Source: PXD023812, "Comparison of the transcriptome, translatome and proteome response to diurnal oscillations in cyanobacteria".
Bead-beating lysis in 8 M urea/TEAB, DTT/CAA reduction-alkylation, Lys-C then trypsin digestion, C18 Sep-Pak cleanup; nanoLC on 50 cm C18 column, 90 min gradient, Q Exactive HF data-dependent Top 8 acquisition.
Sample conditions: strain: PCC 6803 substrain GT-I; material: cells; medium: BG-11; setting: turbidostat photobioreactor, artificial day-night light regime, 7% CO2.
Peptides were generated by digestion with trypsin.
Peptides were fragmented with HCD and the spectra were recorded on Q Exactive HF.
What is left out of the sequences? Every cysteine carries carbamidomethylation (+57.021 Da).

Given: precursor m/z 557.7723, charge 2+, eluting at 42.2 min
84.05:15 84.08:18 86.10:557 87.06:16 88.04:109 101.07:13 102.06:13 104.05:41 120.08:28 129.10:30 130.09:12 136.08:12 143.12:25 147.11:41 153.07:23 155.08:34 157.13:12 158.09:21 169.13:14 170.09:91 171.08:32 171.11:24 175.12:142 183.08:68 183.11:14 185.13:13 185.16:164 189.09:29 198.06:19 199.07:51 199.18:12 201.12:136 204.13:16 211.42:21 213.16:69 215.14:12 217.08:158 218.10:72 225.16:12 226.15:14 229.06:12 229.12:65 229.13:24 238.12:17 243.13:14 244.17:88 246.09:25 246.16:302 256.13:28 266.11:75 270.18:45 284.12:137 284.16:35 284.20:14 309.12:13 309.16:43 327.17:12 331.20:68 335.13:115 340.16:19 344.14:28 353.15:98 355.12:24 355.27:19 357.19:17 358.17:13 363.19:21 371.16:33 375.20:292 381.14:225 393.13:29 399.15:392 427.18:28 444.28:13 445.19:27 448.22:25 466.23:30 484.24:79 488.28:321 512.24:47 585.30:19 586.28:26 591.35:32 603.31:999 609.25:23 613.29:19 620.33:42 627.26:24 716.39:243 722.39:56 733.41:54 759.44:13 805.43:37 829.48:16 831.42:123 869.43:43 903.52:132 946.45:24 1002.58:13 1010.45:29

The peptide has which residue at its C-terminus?
Arginine, symbol R.

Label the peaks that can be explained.
175.12: y1+ +R; 246.16: y2+ +A; 375.20: y3+ +E; 488.28: y4+ +I; 603.31: y5+ +D; 716.39: y6+ +I; 831.42: y7+ +D; 183.08: b2+ +[Gln->pyro-Glu]-QA; 284.12: b3+ +T; 399.15: b4+ +D; 512.24: b5+ +I; 627.26: b6+ +D; 158.09: y1-NH3+; 229.13: y2-NH3+; 357.19: y3-H2O+; 358.17: y3-NH3+; 585.30: y5-H2O+; 586.28: y5-NH3+; 266.11: b3-H2O+; 381.14: b4-H2O+; 609.25: b6-H2O+; 84.05: a1+; 155.08: a2+; 256.13: a3+; 371.16: a4+; 484.24: a5+; 189.09: internal TD-CO; 199.07: internal TD-H2O; 201.12: internal DI-CO; 215.14: internal IE-CO; 217.08: internal TD; 229.12: internal DI; 243.13: internal IE; 344.14: internal DID; 445.19: internal TDID; 86.10: imm. L/I; 88.04: imm. D; 101.07: imm. Q; 102.06: imm. E

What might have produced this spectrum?
1. [Gln->pyro-Glu]-QATDIDIEAR (very high)
Probable co-eluting peptide: IVGIISGISEK (2+), giving 147.11: y1+; 213.16: b2+; 270.18: b3+; 363.19: y3+; 620.33: y6+; 733.41: y7+; 903.52: y9+; 1002.58: y10+